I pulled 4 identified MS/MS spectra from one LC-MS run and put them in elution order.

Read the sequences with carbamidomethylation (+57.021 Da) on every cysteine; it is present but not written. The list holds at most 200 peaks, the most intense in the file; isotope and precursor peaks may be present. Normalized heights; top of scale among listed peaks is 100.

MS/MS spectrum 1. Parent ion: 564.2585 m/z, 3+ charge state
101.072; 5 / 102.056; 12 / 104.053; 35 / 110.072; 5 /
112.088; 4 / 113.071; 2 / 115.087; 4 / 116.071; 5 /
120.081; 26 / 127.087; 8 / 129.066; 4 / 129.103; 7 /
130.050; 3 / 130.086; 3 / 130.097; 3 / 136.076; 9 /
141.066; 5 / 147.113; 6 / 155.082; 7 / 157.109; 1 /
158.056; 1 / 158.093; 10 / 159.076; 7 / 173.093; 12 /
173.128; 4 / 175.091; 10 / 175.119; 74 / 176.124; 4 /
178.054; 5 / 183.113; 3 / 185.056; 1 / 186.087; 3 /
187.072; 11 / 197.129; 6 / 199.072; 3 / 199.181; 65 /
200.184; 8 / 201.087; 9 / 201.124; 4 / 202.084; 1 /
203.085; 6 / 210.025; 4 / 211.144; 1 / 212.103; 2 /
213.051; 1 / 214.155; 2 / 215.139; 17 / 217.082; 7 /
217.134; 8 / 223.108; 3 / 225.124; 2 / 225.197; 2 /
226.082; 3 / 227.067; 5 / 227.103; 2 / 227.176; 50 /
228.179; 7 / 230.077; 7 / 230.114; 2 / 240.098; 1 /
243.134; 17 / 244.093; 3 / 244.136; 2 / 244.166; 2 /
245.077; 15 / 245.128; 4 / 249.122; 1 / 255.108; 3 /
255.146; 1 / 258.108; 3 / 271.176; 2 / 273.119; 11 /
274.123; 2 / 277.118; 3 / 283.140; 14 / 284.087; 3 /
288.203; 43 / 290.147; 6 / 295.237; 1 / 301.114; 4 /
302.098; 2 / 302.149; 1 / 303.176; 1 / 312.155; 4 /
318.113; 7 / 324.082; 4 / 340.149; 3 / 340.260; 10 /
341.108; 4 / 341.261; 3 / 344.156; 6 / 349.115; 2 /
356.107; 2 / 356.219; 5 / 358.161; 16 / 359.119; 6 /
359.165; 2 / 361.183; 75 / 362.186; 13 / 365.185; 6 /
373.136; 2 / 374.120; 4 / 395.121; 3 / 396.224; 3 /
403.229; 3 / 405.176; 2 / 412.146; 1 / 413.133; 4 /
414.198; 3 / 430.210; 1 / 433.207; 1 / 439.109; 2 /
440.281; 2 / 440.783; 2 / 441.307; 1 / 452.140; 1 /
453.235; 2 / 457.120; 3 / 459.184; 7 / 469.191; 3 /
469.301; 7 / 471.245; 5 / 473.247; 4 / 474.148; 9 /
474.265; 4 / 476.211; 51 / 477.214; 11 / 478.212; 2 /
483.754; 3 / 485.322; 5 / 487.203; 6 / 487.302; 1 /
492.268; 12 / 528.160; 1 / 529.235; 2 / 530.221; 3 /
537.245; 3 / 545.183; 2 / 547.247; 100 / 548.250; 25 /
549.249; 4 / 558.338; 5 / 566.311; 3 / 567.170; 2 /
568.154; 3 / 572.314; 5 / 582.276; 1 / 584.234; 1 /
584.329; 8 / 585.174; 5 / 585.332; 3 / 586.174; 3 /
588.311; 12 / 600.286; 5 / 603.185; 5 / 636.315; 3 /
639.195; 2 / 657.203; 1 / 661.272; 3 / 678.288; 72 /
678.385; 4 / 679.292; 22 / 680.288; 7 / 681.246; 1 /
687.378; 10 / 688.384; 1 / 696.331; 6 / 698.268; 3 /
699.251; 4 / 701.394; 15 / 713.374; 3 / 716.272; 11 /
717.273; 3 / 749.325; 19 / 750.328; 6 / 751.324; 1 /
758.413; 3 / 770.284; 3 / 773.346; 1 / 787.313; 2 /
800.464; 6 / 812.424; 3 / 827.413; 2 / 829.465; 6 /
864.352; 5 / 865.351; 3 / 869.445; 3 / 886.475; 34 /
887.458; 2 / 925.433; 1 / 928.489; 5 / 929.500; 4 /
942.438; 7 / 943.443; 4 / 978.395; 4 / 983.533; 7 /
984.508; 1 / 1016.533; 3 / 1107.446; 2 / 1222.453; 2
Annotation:
175.12	y1 +R
290.15	y2 +D
361.18	y3 +A
476.21	y4 +D
547.25	y5 +A
678.29	y6 +M
749.33	y7 +A
864.35	y8 +D
978.40	y9 +N
1107.45	y10 +E
227.18	b2 +II
340.26	b3 +L
469.30	b4 +E
584.33	b5 +D
713.37	b6 +E
827.41	b7 +N
942.44	b8 +D
157.11	y1-H2O
158.09	y1-NH3
273.12	y2-NH3
344.16	y3-NH3
459.18	y4-NH3
529.24	y5-H2O
530.22	y5-NH3
199.18	a2
441.31	a4
159.08	internal-DA-CO
175.09	internal-AM-CO
187.07	internal-DA
202.08	internal-ND-CO
203.09	internal-AM
215.14	internal-LE-CO
217.08	internal-ED-CO
225.12	internal-LE-H2O
226.08	internal-EN-H2O
227.07	internal-ED-H2O
230.08	internal-ND
243.13	internal-LE
244.09	internal-EN
245.08	internal-ED
258.11	internal-ADA
274.12	internal-AMA
301.11	internal-NDA
302.10	internal-DAD
318.11	internal-DAM
340.15	internal-LED-H2O
341.11	internal-DEN-H2O
356.11	internal-EDE-H2O
356.22	internal-ILE
358.16	internal-LED
359.12	internal-DEN
373.14	internal-ADAD
374.12	internal-EDE
471.25	internal-ILED
474.15	internal-DEND
487.20	internal-LEDE
102.06	immonium E
104.05	immonium M
112.09	immonium R-NH3
176.12	y1 M+1
200.18	a2 M+1
228.18	b2 M+1
244.14	internal-LE M+1
341.26	b3 M+1
359.17	internal-LED M+1
362.19	y3 M+1
477.21	y4 M+1
548.25	y5 M+1
549.25	y5 M+2
585.33	b5 M+1
679.29	y6 M+1
750.33	y7 M+1
865.35	y8 M+1
943.44	b8 M+1
Putative peptide: IILEDENDAMADADR
Assignment confidence: 0.99
Theoretical neutral mass: 1689.7516 Da
Precursor error: +1.2 ppm
Matched intensity: 63%
Order not fixed by the main ion series: none

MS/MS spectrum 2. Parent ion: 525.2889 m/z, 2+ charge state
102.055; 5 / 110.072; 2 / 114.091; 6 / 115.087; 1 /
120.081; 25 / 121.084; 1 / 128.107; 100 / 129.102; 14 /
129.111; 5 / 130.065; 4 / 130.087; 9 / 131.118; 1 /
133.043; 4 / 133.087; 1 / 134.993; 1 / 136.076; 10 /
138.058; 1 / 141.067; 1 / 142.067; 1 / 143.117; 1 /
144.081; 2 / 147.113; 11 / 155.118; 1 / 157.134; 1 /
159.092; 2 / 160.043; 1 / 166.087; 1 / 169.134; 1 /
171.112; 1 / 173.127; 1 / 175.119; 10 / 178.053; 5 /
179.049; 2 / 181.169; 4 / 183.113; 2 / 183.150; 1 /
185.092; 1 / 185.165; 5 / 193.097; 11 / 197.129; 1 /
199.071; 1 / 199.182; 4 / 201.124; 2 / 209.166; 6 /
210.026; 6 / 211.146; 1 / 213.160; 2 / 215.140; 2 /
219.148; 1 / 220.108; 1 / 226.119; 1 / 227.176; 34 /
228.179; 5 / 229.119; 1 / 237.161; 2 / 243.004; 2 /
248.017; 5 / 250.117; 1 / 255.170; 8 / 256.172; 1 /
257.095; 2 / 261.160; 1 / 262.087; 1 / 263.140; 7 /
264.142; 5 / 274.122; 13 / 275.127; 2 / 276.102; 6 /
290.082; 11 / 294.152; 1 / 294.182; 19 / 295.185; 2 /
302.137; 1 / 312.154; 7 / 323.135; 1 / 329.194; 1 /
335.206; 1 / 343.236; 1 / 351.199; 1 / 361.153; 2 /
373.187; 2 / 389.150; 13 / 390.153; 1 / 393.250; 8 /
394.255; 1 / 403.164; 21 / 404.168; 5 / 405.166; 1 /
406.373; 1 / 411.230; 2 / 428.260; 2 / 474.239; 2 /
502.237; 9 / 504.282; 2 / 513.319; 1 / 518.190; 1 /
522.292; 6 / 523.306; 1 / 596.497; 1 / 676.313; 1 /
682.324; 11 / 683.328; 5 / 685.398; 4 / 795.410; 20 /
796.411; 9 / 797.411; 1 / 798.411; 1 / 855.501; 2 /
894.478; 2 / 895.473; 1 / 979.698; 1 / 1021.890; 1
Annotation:
147.11	y1 +K
294.18	y2 +F
393.25	y3 +V
522.29	y4 +E
682.32	y5 +C
795.41	y6 +L
894.48	y7 +V
255.17	b2 +[Acetyl]-LV
129.10	y1-H2O
130.09	y1-NH3
504.28	y4-H2O
237.16	b2-H2O
128.11	a1
227.18	a2
185.17	internal-VL-CO
201.12	internal-EV-CO
213.16	internal-VL
229.12	internal-EV
262.09	internal-CE-CO
274.12	internal-LC
290.08	internal-CE
389.15	internal-CEV
403.16	internal-LCE
502.24	internal-VLCE
102.06	immonium E
120.08	immonium F
133.04	immonium C(cam)
121.08	immonium F M+1
129.11	a1 M+1
228.18	a2 M+1
256.17	b2 M+1
275.13	internal-LC M+1
295.19	y2 M+1
390.15	internal-CEV M+1
394.26	y3 M+1
404.17	internal-LCE M+1
683.33	y5 M+1
796.41	y6 M+1
797.41	y6 M+2
798.41	y6 M+3
Putative peptide: [Acetyl]-LVLCEVFK
Assignment confidence: 0.99
Theoretical neutral mass: 1048.5627 Da
Precursor error: +0.5 ppm
Matched intensity: 70%
Order not fixed by the main ion series: none

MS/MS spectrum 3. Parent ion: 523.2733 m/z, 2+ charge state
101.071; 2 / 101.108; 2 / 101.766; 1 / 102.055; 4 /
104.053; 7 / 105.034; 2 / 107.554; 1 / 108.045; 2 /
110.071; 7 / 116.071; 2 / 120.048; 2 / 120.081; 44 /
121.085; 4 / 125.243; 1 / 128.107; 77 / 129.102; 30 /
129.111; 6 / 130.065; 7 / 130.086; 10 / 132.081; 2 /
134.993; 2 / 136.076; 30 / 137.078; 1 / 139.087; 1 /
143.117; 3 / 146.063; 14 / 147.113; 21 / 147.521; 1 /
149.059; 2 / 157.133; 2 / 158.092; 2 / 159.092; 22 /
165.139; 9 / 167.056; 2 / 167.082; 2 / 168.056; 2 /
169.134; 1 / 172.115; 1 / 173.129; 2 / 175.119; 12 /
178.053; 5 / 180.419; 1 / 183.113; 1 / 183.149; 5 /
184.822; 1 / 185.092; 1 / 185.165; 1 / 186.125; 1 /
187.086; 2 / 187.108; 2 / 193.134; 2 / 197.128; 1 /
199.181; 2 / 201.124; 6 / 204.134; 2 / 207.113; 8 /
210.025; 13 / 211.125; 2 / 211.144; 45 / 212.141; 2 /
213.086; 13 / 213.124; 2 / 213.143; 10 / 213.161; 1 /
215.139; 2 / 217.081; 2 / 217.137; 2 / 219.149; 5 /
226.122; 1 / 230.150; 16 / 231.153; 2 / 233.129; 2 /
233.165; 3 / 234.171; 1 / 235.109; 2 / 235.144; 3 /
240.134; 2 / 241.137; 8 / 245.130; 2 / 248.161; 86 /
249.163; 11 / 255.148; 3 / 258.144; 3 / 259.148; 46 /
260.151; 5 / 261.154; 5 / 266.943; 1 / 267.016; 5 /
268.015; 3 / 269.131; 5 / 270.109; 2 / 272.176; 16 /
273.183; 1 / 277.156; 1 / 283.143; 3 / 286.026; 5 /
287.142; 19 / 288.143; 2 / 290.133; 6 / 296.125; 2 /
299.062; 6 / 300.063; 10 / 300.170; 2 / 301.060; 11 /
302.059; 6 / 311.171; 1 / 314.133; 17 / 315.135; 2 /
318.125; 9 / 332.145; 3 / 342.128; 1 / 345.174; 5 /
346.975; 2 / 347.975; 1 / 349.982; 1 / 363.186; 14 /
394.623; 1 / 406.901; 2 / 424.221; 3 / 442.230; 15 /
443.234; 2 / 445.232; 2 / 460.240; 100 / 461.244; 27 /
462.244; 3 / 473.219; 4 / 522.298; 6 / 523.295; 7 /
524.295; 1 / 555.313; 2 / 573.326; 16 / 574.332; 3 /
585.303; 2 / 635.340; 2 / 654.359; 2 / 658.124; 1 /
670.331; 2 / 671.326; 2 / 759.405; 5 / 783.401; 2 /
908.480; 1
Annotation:
147.11	y1 +K
248.16	y2 +T
363.19	y3 +D
460.24	y4 +P
573.33	y5 +I
759.41	y6 +W
287.14	b2 +[Acetyl]-LM
473.22	b3 +W
129.10	y1-H2O
130.09	y1-NH3
230.15	y2-H2O
345.17	y3-H2O
442.23	y4-H2O
555.31	y5-H2O
269.13	b2-H2O
128.11	a1
259.15	a2
445.23	a3
183.15	internal-IP-CO
185.09	internal-PD-CO
211.14	internal-IP
213.09	internal-PD
217.08	internal-DT
272.18	internal-WI-CO
290.13	internal-MW-CO
296.13	internal-PDT-H2O
300.17	internal-WI
314.13	internal-PDT
318.13	internal-MW
101.11	immonium K
104.05	immonium M
159.09	immonium W
129.11	a1 M+1
231.15	y2-H2O M+1
249.16	y2 M+1
260.15	a2 M+1
288.14	b2 M+1
315.14	internal-PDT M+1
443.23	y4-H2O M+1
461.24	y4 M+1
462.24	y4 M+2
574.33	y5 M+1
Putative peptide: [Acetyl]-LMWIPDTK
Assignment confidence: 0.99
Theoretical neutral mass: 1044.5314 Da
Precursor error: +0.6 ppm
Matched intensity: 64%
Order not fixed by the main ion series: L1-M2

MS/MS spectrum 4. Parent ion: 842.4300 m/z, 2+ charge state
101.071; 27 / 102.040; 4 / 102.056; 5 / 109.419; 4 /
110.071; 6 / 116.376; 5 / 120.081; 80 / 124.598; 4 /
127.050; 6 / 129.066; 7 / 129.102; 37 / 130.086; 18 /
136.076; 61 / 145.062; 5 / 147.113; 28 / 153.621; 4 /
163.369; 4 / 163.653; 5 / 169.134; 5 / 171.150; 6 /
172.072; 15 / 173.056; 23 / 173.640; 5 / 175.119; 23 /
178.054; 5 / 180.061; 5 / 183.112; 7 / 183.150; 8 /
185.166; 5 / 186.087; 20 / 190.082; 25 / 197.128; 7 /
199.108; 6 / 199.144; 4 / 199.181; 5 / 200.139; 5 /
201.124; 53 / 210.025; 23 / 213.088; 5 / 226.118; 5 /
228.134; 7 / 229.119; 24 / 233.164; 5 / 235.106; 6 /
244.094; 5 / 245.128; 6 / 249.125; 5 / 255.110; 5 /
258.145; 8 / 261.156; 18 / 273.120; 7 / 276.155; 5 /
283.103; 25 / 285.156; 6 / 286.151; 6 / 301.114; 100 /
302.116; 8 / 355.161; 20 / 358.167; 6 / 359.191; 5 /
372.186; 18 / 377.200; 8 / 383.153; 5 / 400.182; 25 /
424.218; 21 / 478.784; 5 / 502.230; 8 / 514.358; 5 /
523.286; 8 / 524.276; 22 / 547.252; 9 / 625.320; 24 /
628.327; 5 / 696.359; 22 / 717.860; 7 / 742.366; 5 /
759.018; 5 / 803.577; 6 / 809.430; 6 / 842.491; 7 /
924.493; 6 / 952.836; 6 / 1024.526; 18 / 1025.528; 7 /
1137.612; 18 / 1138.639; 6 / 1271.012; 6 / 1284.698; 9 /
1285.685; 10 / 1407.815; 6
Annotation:
147.11	y1 +K
276.16	y2 +E
377.20	y3 +T
524.28	y4 +F
625.32	y5 +T
696.36	y6 +A
809.43	y7 +L
1024.53	y9 +TN
1137.61	y10 +I
1284.70	y11 +F
173.06	b2 +N[Deamidated]G
301.11	b3 +Q
400.18	b4 +V
547.25	b5 +F
129.10	y1-H2O
130.09	y1-NH3
258.15	y2-H2O
359.19	y3-H2O
283.10	b3-H2O
383.15	b4-NH3
145.06	a2
273.12	a3
372.19	a4
186.09	internal-GQ
200.14	internal-QV-CO
228.13	internal-QV
249.13	internal-TF
285.16	internal-GQV
101.07	immonium Q
102.06	immonium E
120.08	immonium F
302.12	b3 M+1
1025.53	y9 M+1
Putative peptide: N[Deamidated]GQVFITNLATFTEK
Assignment confidence: 0.90
Not ruled out: NGQ[Deamidated]VFITNLATFTEK [0.10]
Localization is not certain.
Theoretical neutral mass: 1682.8516 Da
Precursor error: -3.6 ppm
Matched intensity: 53%
Order not fixed by the main ion series: N1-G2, T7-N8

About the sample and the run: Organism of origin: Homo sapiens. The sample: material: ejaculated spermatozoa. For digestion, trypsin was used. Ion dissociation was performed by HCD.